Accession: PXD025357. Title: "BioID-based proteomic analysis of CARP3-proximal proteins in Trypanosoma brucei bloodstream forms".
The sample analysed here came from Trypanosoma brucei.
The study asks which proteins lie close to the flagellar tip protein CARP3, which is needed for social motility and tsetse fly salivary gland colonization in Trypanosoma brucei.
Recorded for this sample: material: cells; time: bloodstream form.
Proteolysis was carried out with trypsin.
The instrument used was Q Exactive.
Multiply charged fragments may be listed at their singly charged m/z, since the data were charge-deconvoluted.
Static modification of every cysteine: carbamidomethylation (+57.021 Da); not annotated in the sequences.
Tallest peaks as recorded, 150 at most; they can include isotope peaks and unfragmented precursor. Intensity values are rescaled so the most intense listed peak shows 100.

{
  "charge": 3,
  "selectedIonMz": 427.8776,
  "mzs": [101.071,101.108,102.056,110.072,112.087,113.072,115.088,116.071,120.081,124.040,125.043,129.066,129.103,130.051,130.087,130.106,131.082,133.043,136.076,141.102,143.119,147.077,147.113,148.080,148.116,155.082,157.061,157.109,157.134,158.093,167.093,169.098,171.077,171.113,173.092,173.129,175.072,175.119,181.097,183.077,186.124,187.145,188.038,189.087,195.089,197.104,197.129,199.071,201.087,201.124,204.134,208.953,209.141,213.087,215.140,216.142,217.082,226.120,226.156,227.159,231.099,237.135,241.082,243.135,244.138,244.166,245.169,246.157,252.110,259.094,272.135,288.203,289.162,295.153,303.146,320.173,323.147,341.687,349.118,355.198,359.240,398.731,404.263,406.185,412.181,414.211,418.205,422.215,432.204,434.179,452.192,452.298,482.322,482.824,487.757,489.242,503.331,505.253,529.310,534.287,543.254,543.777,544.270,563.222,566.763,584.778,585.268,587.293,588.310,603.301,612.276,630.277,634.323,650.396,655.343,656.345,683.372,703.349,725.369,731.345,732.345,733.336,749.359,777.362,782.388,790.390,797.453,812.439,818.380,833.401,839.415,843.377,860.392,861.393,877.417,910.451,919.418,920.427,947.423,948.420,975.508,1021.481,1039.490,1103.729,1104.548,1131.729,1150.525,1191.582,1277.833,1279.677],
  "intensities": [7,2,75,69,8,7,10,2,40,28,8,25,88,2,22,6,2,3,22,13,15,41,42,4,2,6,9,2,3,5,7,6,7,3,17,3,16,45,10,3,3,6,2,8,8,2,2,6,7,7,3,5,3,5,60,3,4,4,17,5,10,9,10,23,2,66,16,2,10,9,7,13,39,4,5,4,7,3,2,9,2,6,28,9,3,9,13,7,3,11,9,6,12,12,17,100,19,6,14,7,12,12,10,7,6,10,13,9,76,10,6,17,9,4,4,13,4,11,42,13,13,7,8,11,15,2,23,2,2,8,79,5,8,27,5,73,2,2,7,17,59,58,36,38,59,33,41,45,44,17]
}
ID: IEEAGGHVAENR, 99%
Modified residues: none
Chemical formula: C52H84N18O20
Monoisotopic mass: 1280.6109 Da
Mass error: +0.0 ppm
Explained intensity: 37%
Bonds covered: 10 of 11
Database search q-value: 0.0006
Species: Trypanosoma brucei
Residues the ladder does not order: I1-E2
Explained peaks:
* 489.242 = y4
* 839.415 = y8
* 588.310 = y5
* 102.056 = imm. E
* 910.451 = y9
* 110.072 = imm. H
* 215.140 = a2
* 1021.481 = y10-H2O
* 175.119 = y1
* 725.369 = y6
* 1150.525 = y11-H2O
* 289.162 = y2
* 1039.490 = y10
* 243.135 = b2
* 782.388 = y7
* 418.205 = y3
* 252.110 = int(GGH)
* 112.087 = imm. R-NH3
* 323.147 = int(AGGH)
* 272.135 = y2-NH3
* 158.093 = y1-NH3
* 216.142 = a2 M+1
* 157.109 = y1-H2O
* 244.138 = b2 M+1